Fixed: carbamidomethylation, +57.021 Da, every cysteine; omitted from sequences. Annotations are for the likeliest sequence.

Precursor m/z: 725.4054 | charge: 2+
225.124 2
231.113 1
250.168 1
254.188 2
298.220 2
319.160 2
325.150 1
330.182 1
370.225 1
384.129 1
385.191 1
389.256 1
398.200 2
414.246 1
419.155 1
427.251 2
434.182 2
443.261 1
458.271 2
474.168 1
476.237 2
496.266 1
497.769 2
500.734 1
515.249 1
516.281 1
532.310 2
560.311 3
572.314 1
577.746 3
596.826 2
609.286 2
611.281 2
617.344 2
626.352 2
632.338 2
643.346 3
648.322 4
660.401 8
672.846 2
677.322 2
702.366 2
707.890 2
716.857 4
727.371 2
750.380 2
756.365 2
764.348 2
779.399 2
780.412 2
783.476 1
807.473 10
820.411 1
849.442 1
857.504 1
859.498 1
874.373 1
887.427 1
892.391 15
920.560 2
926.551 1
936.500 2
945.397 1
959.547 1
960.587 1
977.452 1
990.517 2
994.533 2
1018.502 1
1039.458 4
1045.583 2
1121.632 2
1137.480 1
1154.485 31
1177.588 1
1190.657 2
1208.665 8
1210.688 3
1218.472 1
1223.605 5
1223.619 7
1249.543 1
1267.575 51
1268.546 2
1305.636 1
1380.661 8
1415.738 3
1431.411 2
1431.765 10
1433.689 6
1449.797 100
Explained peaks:
m/z 389.256: y2 +K[hydroxyisobutyryl]R
m/z 660.401: y5 +TVA
m/z 807.473: y6 +F
m/z 920.560: y7 +I
m/z 1121.632: y9 +SN
m/z 1208.665: y10 +S
m/z 643.346: b6
m/z 990.517: b9 +FTV
m/z 443.261: y3-NH3
m/z 1190.657: y10-H2O
m/z 225.124: b2-NH3
m/z 398.200: b4-H2O
Proposed sequence: LQSSNIFTVAK[hydroxyisobutyryl]R (0.40); alternatively another sequence or form (0.60)
Observed mass: 1448.796 Da

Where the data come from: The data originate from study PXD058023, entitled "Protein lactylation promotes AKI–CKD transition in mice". Organism(s): Mus musculus. Sample details: material: kidney. Enzyme: trypsin. Analysis was carried out on timsTOF Pro. Fragment peaks have been charge-reduced to 1+ wherever their charge could be determined.